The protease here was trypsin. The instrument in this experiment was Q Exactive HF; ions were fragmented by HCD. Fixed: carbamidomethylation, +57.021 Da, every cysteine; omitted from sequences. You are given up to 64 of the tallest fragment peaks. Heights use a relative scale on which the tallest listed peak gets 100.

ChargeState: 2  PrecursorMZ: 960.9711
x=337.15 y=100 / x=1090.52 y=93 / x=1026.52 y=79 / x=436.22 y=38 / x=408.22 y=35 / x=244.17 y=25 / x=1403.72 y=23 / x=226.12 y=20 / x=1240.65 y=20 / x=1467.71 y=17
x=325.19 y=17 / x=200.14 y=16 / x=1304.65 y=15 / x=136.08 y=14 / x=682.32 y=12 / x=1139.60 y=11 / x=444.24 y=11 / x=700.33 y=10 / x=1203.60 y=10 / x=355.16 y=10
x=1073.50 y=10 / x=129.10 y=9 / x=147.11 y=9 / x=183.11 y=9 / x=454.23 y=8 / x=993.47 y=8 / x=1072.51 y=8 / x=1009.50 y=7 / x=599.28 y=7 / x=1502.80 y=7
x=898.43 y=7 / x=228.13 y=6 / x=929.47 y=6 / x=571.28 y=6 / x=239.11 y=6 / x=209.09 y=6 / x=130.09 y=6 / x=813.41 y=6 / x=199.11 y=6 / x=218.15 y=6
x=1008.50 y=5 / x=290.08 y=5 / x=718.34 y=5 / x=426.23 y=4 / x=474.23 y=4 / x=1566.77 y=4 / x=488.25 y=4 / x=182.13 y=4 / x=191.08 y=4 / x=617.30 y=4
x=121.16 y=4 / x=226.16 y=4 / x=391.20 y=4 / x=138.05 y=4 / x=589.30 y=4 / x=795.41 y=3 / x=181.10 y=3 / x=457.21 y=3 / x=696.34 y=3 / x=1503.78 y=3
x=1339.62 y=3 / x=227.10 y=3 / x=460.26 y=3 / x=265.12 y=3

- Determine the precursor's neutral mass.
  In daltons, 1919.928, from (m/z − 1.00728) × 2.

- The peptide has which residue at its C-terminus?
  K, that is, lysine.

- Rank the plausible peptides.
  EPQVYTLPPSREEM[Oxidation]TK, probability 99%

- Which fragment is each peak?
  y1-H2O 129.10 | y1-NH3 130.09 | imm. Y 136.08 | y1 147.11 | a2 199.11 | internal-QV-CO 200.14 | b2-H2O 209.09 | internal-PQ 226.12 | b2 227.10 | internal-QV 228.13 | internal-YT 265.12 | internal-PQV 325.19 | b3-H2O 337.15 | b3 355.16 | internal-QVY 391.20 | a4 426.23 | b4-H2O 436.22 | b4 454.23 | internal-PQVY 488.25 | a5 589.30 | b5-H2O 599.28 | b5 617.30 | internal-PPSREE 696.34 | b6-H2O 700.33 | b6 718.34 | b7-H2O 813.41 | y8-CH4SO 929.47 | y8 993.47 | b9-NH3 1008.50 | y9-CH4SO 1026.52 | y9-H2O 1072.51 | y9-NH3 1073.50 | y9 1090.52 | y10-CH4SO 1139.60 | y10 1203.60 | y11-CH4SO 1240.65 | y11 1304.65 | y12-CH4SO 1403.72 | y12 1467.71 | y13 1566.77

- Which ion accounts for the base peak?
  m/z 337.15 is assigned as b3-H2O, that is, the first 3 residues (EPQ), charge 1+ after loss of water.

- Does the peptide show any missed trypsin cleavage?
  1 missed, following R11.

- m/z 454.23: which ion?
  Identity of m/z 454.23: b4 - the first 4 residues (EPQV), charge 1+.

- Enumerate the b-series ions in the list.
  b2, b3, b4, b5 and b6.